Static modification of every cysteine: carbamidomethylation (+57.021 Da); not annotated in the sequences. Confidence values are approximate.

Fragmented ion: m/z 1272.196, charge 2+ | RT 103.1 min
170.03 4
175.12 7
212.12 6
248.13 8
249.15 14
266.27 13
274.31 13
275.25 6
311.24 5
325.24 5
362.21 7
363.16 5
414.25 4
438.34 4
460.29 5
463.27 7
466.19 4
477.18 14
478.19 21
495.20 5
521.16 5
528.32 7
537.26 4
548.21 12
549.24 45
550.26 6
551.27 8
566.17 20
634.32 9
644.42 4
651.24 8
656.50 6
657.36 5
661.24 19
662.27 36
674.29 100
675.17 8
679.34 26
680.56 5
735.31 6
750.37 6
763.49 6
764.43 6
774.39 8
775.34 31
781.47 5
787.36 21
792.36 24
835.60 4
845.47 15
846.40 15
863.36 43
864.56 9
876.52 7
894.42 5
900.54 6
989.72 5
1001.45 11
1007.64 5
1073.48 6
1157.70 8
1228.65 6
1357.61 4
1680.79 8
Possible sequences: {"QHNDAILAPLIEAGVTLLPNTSGAK": "99%"}
Mods: none
Formula: C112H187N31O36
Calculated monoisotopic mass: 2542.3755 Da
Measured neutral mass: 2542.377 Da
Order not fixed by the main ion series: Q1-H2, N3-D4, P9-L10, G14-V15, P19-N20, T21-K25
Peak identities: y7 at 674.29, b5-NH3 at 549.24, b8 at 863.36, b6-NH3 at 662.27, b7-NH3 at 775.34, b6 or y14++ at 679.34, b7 at 792.36, y8 at 787.36, b4-NH3 at 478.19, b5 at 566.17, b6-H2O at 661.24, b8-NH3 at 846.40, b8-H2O at 845.47, b4-H2O at 477.18, b2-NH3 at 249.15, b2 at 266.27, b5-H2O at 548.21, y10 at 1001.45, y17 at 1680.79, b7-H2O at 774.39, b2-H2O at 248.13, y7 13C at 675.17, a6 at 651.24, y12 at 1157.70, y18++ at 876.52, y5 at 463.27, b5-NH3 13C at 550.26, b10 at 1073.48, a7 at 764.43, y13 at 1228.65, y9 at 900.54, b4 at 495.20, y20++ at 989.72, y14 at 1357.61

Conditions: The sample material stems from Salmonella phage SPN3US. Recorded for this sample: material: cells; medium: M9CA medium with glucose. The peptides come from proteins digested with trypsin. MS instrument: Orbitrap Fusion Lumos. Fragment m/z values are accurate only to about 0.5.